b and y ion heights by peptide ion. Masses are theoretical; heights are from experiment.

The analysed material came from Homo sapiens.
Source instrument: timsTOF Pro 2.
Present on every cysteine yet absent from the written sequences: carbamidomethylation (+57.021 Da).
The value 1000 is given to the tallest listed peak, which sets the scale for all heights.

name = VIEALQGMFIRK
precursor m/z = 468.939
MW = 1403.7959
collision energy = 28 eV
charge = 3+
413.239 Th, 1000 (b4)
532.308 Th, 854 (y9++)
563.366 Th, 513 (y4)
751.428 Th, 347 (y6)
879.487 Th, 300 (y7)

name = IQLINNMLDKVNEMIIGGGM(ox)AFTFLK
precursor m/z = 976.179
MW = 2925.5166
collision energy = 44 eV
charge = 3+
407.265 Th, 738 (y3)
579.305 Th, 517 (y11++)
655.381 Th, 689 (y5)
726.419 Th, 393 (y6)
827.444 Th, 717 (b7)
930.475 Th, 648 (y8)
987.497 Th, 503 (y9)
1044.518 Th, 379 (y10)
1157.602 Th, 234 (y11)
1270.686 Th, 1000 (y12)

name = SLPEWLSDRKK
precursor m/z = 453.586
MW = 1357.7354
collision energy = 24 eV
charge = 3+
431.309 Th, 431 (y3)
466.769 Th, 396 (y7++)
531.291 Th, 184 (y8++)
579.817 Th, 1000 (y9++)
633.368 Th, 318 (y5)
746.452 Th, 345 (y6)
932.531 Th, 145 (y7)
1061.574 Th, 357 (y8)